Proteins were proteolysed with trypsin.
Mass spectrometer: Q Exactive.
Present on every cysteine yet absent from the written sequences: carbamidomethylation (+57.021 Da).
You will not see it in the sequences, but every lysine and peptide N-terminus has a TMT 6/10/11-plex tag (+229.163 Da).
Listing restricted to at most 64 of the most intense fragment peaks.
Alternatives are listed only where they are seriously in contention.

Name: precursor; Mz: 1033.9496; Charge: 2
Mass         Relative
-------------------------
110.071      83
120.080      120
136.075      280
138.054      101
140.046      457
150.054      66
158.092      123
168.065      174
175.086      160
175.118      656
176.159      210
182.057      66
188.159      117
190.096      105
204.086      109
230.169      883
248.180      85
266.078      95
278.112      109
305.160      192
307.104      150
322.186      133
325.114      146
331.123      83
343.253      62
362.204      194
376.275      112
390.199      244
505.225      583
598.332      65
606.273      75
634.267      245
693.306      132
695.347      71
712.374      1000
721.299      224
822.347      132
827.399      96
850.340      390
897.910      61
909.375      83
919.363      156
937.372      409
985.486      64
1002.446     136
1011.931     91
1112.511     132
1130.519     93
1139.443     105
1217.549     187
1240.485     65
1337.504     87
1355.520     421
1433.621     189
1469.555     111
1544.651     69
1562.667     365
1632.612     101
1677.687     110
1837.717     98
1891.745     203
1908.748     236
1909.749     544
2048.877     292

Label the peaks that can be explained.
ion	m/z
y1	175.12
y2	322.19
y4	598.33
y5	712.37
y6	827.40
y8	1130.52
y9	1217.55
y11	1433.62
y12	1562.67
y13	1677.69
b1	390.20
b2	505.23
b3	634.27
b4	721.30
b5	850.34
b6	937.37
b7	1139.44
b8	1240.49
b9	1355.52
b10	1469.56
b11	1632.61
y1-NH3	158.09
y2-NH3	305.16
y5-NH3	695.35
y8-H2O	1112.51
y12-H2O	1544.65
b6-H2O	919.36
b9-H2O	1337.50
a1	362.20
a3	606.27
a4	693.31
a5	822.35
a6	909.38
internal NY	278.11
internal TDN	331.12
Imm-F	120.08
Imm-Y	136.08
intact tag	230.17

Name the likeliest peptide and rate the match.
CDESESW(ox)TDNYIFR
ID confidence: high

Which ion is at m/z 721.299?
Peak at m/z 721.299, assigned b4: the first 4 residues (CDES), charge 1+.